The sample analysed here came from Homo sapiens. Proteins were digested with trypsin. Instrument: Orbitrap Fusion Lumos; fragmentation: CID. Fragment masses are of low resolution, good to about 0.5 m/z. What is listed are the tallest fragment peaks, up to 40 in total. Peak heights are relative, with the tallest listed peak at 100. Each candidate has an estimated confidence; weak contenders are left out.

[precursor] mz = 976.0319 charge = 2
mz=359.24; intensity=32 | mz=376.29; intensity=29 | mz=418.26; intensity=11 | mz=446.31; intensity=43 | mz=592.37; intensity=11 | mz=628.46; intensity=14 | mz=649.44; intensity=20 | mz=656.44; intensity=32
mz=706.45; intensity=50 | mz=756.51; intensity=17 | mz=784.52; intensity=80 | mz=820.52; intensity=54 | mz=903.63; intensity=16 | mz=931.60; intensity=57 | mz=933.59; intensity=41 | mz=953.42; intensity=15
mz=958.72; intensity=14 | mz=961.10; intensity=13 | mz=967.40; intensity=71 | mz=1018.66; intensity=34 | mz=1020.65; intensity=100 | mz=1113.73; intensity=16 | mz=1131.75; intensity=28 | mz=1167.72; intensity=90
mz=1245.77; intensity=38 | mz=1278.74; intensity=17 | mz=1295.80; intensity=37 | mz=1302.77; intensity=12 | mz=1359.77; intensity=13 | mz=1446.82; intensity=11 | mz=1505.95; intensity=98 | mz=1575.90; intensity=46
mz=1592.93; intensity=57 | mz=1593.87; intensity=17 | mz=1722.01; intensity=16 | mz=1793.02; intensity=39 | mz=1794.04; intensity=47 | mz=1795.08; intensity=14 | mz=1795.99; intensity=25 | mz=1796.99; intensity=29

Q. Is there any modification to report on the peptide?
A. Yes, the peptide has a TMT 6/10/11-plex tag on the N-terminus and a TMT 6/10/11-plex tag on K14.

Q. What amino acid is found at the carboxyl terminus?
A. Lysine, K.

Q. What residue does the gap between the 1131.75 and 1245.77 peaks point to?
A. Subtraction gives 114.02, which matches the residue mass of asparagine (N) (114.04).

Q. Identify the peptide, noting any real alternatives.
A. (+229.16)-ESPLQFSLNGGSEK(+229.16), confident, 99%

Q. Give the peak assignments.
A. b1 = 359.24, y1 = 376.29, a2 = 418.26, b2 = 446.31, y3 = 592.37, a4 = 628.46, y4 = 649.44, b4 = 656.44, y5 = 706.45, a5 = 756.51, b5 = 784.52, y6 = 820.52, a6 = 903.63, b6 = 931.60, y7 = 933.59, parent-H2O^2 = 967.40, b7 = 1018.66, y8 = 1020.65, b8-H2O = 1113.73, b8 = 1131.75, y9 = 1167.72, b9 = 1245.77, y10-NH3 = 1278.74, y10 = 1295.80, b10 = 1302.77, b11 = 1359.77, b12 = 1446.82, y12 = 1505.95, b13 = 1575.90, y13 = 1592.93, y13 isotope = 1593.87

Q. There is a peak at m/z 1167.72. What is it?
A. m/z 1167.72: y9, the last 9 residues (FSLNGGSEK), charge 1+.

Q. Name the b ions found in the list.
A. b1, b2, b4, b5, b6, b7, b8, b9, b10, b11, b12 and b13.

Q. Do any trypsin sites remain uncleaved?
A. No.

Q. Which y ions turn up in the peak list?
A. y1, y3, y4, y5, y6, y7, y8, y9, y10, y12 and y13.